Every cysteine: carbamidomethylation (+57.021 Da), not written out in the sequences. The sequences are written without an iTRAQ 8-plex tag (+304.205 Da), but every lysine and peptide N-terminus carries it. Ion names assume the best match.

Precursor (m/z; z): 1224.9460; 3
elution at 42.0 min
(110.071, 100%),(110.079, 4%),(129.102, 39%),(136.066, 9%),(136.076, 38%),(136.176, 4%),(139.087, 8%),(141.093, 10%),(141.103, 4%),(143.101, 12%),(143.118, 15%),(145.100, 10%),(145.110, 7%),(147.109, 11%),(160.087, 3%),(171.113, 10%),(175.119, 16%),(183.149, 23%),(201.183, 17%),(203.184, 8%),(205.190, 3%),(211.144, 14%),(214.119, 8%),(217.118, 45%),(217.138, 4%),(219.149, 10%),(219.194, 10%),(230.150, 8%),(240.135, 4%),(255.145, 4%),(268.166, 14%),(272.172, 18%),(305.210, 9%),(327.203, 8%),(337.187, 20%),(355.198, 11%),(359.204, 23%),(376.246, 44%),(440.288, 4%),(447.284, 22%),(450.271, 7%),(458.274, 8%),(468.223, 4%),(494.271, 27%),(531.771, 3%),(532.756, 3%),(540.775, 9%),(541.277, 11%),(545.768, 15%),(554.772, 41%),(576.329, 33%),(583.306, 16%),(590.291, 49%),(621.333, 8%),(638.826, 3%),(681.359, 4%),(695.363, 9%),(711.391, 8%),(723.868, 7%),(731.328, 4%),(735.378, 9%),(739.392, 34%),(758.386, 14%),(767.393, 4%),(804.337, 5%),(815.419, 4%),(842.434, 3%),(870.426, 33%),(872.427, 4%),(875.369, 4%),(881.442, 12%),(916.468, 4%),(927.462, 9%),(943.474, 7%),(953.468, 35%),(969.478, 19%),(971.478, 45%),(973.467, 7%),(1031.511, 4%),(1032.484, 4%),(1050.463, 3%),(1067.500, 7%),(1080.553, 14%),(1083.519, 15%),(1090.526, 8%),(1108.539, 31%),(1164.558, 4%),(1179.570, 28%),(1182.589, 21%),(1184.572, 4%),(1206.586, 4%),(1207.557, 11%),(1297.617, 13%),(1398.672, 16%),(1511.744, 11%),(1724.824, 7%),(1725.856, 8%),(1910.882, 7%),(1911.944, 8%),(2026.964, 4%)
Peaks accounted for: imm H (110.07) | imm Y (136.08) | int(LG-CO) (143.12) | int(LG) (171.11) | y1 (175.12) | int(PL-CO) (183.15) | int(PL) (211.14) | int(VN) (214.12) | y2-NH3 (255.15) | int(PLG) (268.17) | y2 (272.17) | whole tag (305.21) | int(GGVI) (327.20) | int(PLGS) (355.20) | y3 (359.20) | b1 (376.25) | b2 (447.28) | y4 (458.27) | b7-H2O 2+ (545.77) | b7 2+ (554.77) | b3 (576.33) | int(PLGSLN(+0.98)) (583.31) | b8 2+ (590.29) | y5 (621.33) | b9 2+ (638.83) | b10 2+ (695.36) | b11 2+ (723.87) | y6 (735.38) | b4 (739.39) | b12-H2O 2+ (758.39) | b12 2+ (767.39) | a5 (842.43) | b5 (870.43) | b14-H2O 2+ (872.43) | b14 2+ (881.44) | b6-H2O (953.47) | y8 (969.48) | b6 (971.48) | b18 2+ (1031.51) | y9 (1083.52) | b7-H2O (1090.53) | b7 (1108.54) | b8 (1179.57) | y10 (1182.59) | y11 (1297.62) | y12 (1398.67) | y13 (1511.74)
Possible sequences:
* AAEYMTHAPLGSLN(+0.98)SVGGVITDVNSFNYVSPR isolated at M+1, 0.90
Modifications: deamidation on N14 | Formula: C155[13C]7H251N42[15N]O52S | Backbone bonds with an ion: 26 of 31 | From protein: Photosystem II CP43 reaction center protein (psbC, B0JR68) | Taxon: Microcystis aeruginosa | Residues the ladder does not order: L13-N14, S15-G18, S25-F26

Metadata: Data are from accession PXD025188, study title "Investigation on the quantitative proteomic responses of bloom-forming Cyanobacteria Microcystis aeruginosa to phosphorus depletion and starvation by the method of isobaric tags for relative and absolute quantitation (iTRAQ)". The specimen is from Microcystis aeruginosa. The sample: strain: FACHB-905; material: cells; medium: BG-11 with varied phosphorus; time: 7 days; mixed conditions: phosphorus 5.4 mg/L (2 replicates), 0.054 mg/L (3 replicates), 0 mg/L (3 replicates); fraction: SCX fraction 6. Proteins were subjected to digestion with trypsin. Recorded with HCD fragmentation (instrument: Q Exactive HF).